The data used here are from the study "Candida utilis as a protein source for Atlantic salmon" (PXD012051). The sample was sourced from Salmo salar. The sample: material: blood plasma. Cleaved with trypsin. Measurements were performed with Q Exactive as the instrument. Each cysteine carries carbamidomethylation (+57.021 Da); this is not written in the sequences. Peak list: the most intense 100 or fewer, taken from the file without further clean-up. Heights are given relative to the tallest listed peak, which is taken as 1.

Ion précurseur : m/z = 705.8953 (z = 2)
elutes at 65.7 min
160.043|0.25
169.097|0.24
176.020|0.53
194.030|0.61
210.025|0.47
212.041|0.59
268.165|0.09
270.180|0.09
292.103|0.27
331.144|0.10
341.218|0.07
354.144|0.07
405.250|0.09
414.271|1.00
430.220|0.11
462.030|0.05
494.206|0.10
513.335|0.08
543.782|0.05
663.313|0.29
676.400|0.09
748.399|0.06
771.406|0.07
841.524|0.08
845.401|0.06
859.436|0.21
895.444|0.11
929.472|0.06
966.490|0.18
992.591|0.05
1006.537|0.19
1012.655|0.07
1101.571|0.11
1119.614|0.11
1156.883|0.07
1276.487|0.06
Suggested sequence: YKLAMQYVPAVK - 0.90
Formula: C67H107N15O16S; Precursor error: +1.4 ppm; Intensity explained: 27%; Cleavages seen: 5 of 11; Order taken from the database: Y1-K2, A4-Q6, P9-K12
Peak assignments: 268.165 [internal VPA], 331.144 [internal AMQ], 405.250 [b3], 414.271 [y4], 494.206 [internal AMQY], 513.335 [y5], 676.400 [y6], 1006.537 [y9], 1119.614 [y10]